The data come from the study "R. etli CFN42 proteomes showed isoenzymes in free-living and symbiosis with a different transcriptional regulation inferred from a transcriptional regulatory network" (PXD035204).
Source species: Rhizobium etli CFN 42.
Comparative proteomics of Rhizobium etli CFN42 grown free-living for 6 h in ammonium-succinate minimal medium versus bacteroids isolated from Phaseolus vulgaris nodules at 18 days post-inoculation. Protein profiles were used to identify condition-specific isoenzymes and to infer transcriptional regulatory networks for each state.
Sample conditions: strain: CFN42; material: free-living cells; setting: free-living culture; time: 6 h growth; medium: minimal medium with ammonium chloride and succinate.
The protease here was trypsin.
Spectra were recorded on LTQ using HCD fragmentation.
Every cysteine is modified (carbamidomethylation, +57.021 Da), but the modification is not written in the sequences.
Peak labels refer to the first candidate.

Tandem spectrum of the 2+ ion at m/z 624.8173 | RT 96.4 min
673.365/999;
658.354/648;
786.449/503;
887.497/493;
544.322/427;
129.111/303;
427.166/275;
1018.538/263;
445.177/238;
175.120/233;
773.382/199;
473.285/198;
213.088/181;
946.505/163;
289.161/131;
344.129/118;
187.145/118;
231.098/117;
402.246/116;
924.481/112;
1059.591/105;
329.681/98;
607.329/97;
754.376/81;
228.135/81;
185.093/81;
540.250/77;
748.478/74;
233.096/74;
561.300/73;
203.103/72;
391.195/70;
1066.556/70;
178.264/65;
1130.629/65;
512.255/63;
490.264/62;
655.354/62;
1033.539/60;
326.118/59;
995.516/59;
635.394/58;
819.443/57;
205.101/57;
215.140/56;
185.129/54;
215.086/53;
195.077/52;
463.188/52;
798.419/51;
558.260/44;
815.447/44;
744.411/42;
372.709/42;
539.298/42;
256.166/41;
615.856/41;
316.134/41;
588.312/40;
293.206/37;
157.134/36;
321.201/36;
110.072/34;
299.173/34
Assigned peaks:
m/z 175.120: y1+
m/z 289.161: y2+
m/z 402.246: y3+
m/z 473.285: y4+
m/z 544.322: y5+
m/z 673.365: y6+
m/z 786.449: y7+
m/z 887.497: y8+
m/z 1018.538: y9+
m/z 231.098: b2+
m/z 463.188: b4+
m/z 655.354: y6-H2O+
m/z 213.088: b2-H2O+
m/z 344.129: b3-H2O+
m/z 445.177: b4-H2O+
m/z 558.260: b5-H2O+
m/z 203.103: a2+
m/z 157.134: internal-AI-CO
m/z 185.129: internal-AI
m/z 187.145: internal-TI-CO
m/z 205.101: internal-TM-CO
m/z 215.086: internal-TM-H2O
m/z 215.140: internal-TI
m/z 228.135: internal-IN
m/z 233.096: internal-TM
m/z 256.166: internal-AAI
m/z 299.173: internal-AIN
Rank 1: ETMTIEAAINR 99%
Modifications: none
Formula: C51H89N15O19S
Theoretical neutral mass: 1247.6180 Da
Mass error: +1.6 ppm
Share of listed intensity explained: 58%
Cleavages seen: 9 of 10
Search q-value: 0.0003
Protein: Proline--tRNA ligase (proS, Q2K9R4)
Protein positions: 427-437
Protein's organism: Rhizobium etli
Measured neutral mass: 1247.620 Da
Stretches of unproven order: E1-T2